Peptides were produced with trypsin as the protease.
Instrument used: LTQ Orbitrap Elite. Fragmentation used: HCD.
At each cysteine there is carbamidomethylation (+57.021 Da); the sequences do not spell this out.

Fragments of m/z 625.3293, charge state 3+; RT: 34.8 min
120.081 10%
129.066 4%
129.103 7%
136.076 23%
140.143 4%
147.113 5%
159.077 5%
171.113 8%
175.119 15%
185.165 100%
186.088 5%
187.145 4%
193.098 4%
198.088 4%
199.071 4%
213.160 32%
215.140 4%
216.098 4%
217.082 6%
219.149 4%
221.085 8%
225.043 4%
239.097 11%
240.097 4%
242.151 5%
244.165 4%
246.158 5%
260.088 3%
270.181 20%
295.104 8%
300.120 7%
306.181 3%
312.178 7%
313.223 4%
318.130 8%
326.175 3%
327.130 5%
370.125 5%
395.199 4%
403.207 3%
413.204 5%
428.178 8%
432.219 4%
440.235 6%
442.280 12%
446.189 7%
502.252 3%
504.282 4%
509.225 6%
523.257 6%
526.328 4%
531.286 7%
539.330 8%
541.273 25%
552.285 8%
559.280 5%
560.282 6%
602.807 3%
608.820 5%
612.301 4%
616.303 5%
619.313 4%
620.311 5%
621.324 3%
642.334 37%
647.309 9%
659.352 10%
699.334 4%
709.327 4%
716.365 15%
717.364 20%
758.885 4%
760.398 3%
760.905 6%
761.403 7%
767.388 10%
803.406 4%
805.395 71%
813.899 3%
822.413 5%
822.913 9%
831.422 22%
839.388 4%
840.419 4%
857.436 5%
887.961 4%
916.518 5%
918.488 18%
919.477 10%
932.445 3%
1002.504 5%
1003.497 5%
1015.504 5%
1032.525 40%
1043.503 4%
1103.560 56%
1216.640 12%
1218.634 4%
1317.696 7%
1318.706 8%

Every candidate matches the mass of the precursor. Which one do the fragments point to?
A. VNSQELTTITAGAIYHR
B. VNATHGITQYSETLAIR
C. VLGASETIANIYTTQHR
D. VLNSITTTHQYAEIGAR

VLGASETIANIYTTQHR, candidate C.

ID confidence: 0.99
Assignments:
- 185.165: a2
- 805.395: y6
- 1103.560: y9
- 1032.525: y8
- 642.334: y5
- 213.160: b2
- 136.076: imm Y
- 831.422: y15^2
- 270.181: b3
- 918.488: y7
- 175.119: y1
- 1216.640: y10
- 659.352: y11^2
- 767.388: y13^2
- 822.913: y15-NH3^2
- 318.130: SET internal
- 552.285: y9^2
- 171.113: LG internal
- 1318.706: y11 iso1
- 312.178: y2
- 1317.696: y11
- 300.120: SET-H2O internal
- 440.235: y3
- 217.082: SE internal
- 822.413: y15-H2O^2
- 159.077: AS internal
- 242.151: LGA internal
- 1015.504: y8-NH3
- 186.088: AN internal
- 608.820: y10^2
- 215.140: TI internal
- 187.145: TI-CO internal
- 887.961: y16^2
- 129.066: GA internal
- 198.088: GAS-H2O internal
- 216.098: GAS internal
- 199.071: SE-H2O internal
- 403.207: y6^2